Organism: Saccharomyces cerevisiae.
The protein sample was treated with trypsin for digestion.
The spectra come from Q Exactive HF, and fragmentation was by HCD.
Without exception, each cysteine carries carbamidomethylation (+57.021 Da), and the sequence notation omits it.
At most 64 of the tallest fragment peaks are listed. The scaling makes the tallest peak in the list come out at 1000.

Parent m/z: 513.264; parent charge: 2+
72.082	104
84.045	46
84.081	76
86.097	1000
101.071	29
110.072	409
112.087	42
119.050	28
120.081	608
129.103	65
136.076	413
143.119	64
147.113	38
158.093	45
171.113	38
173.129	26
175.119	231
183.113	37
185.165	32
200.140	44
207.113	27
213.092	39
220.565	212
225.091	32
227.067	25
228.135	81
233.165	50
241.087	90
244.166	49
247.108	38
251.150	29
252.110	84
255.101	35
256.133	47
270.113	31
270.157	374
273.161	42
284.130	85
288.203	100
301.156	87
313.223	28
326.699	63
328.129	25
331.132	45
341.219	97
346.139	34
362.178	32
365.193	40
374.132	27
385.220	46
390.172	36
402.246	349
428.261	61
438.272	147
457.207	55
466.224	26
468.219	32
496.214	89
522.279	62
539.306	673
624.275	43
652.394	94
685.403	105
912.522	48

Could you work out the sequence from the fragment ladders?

Precursor m/z = 513.264, charge = 2+, neutral mass = 1024.513 Da.

Stepping through the y ions from the C-terminus, beginning from water plus a proton (19.018):
y1 175.119: +156.101 = R
y2 288.203: +113.084 = L/I
y3 402.246: +114.043 = N
y4 539.306: +137.060 = H
y5 652.394: +113.088 = L/I
Remaining mass between the last y ion and MH+: 373.13 = an unread stretch

b fragments, read from the N-terminus, starting with one proton (1.007):
b? 227.067: +226.060 = an unread stretch
b? 374.132: +147.065 = F
b? 624.275: +250.143 = possibly H + L/I
MH+ less water exceeds the last b ion by 383.24, corresponding to an unread stretch

Together the steps give [gap 226.060]FLHNLR, with each open stretch written as its mass. Each L may be isoleucine.

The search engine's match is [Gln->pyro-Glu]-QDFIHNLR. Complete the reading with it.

226.060 Da is [Gln->pyro-Glu]-QD, whose residues add up to 226.059.
Whole peptide: calculated 1024.509 Da, measured 1024.513.

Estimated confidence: 99%
Identified fragments: 86.097 L/I immonium, 539.306 y4, 120.081 F immonium, 110.072 H immonium, 270.157 y4^2, 402.246 y3, 175.119 y1, 288.203 y2, 652.394 y5, 252.110 int HN, 228.135 int NL, 326.699 y5^2, 522.279 y4-NH3, 84.045 a1, 385.220 y3-NH3, 158.093 y1-NH3, 200.140 int NL-CO, 624.275 b5, 112.087 R-NH3 immonium, 365.193 int IHN, 346.139 a3, 251.150 int IH, 101.071 Q immonium, 374.132 b3, 227.067 b2